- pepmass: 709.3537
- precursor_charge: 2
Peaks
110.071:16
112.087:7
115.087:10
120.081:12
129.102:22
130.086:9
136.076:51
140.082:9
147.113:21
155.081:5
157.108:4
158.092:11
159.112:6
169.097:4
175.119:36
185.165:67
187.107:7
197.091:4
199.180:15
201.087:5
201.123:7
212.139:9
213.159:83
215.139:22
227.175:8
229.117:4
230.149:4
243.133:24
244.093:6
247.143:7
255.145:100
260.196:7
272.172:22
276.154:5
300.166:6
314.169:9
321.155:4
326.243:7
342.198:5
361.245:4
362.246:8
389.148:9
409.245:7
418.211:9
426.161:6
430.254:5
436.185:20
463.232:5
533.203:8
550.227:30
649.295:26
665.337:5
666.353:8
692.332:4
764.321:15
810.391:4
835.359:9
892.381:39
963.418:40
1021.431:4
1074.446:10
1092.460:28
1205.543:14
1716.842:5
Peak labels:
147.113 y1
276.154 y2
436.185 y3
550.227 y4
649.295 y5
764.321 y6
835.359 y7
892.381 y8
963.418 y9
1092.460 y10
1205.543 y11
213.159 b2
326.243 b3
129.102 y1-H2O
130.086 y1-NH3
533.203 y4-NH3
1074.446 y10-H2O
185.165 a2
199.180 int(LI-CO)
201.087 int(EA)
215.139 int(IE-CO)
227.175 int(LI)
243.133 int(IE)
244.093 int(GAD)
314.169 int(IEA)
Possible sequences: {"VLIEAGADVNC(+57.02)EK": "confident, 99%"}
Elemental formula: C59H100N16O22S
Calculated monoisotopic mass: 1416.6919 Da
Backbone bonds with an ion: 11 of 12
Precursor neutral mass: 1416.693 Da

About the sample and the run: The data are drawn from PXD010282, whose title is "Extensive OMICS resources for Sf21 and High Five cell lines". The study's record names Spodoptera frugiperda and Trichoplusia ni. Recorded for this sample: strain: Sf21; material: cells; extract: tryptic peptides, high pH reversed-phase prefractionated; method: MaxQuant Andromeda peak list, HCD FTMS. Digestion: trypsin. Fragment peaks have been charge-reduced to 1+ wherever their charge could be determined.